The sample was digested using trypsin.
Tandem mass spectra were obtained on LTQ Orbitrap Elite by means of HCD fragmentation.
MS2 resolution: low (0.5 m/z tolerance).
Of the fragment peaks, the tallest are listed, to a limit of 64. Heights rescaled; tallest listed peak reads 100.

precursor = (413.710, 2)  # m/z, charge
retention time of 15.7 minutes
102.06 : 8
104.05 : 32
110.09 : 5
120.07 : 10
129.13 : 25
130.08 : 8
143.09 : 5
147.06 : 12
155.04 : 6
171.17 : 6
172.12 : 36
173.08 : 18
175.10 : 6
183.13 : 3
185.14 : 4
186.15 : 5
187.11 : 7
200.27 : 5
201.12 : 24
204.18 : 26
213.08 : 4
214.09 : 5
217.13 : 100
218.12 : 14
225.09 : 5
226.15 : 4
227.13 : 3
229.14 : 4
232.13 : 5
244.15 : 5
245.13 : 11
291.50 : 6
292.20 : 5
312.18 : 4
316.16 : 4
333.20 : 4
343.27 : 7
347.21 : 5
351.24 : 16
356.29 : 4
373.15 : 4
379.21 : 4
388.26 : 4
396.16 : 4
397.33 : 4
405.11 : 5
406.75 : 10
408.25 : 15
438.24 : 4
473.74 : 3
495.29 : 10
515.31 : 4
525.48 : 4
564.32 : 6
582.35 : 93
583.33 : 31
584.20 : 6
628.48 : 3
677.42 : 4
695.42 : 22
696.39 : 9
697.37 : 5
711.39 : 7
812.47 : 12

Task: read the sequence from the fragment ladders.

A neutral mass of 825.405 Da follows from the precursor at m/z 413.710 with charge 2+.

y ladder as read from the C-terminus, with water plus a proton (19.018) as the base:
y1 147.06: +128.04 = K/Q
y2 204.18: +57.12 = G
y3 351.24: +147.06 = F
y4 408.25: +57.01 = G
y5 495.29: +87.04 = S
y6 582.35: +87.06 = S
y7 695.42: +113.07 = L/I
Taking the last y ion from MH+ leaves 130.99 = M

Matched peptide: MISSGFGK. Calculated mass: 825.405 Da. Note that the steps do not separate L from I or K from Q.

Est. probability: 0.99
Peak assignments: 120.07 (F immonium), 129.13 (y1-H2O+), 147.06 (y1+), 186.15 (y2-H2O+), 187.11 (y2-NH3+), 204.18 (y2+), 217.13 (a2+), 245.13 (b2+), 333.20 (y3-H2O+), 351.24 (y3+), 408.25 (y4+), 495.29 (y5+), 564.32 (y6-H2O+), 582.35 (y6+), 583.33 (y6+ isotope), 677.42 (y7-H2O+), 695.42 (y7+), 696.39 (y7+ isotope)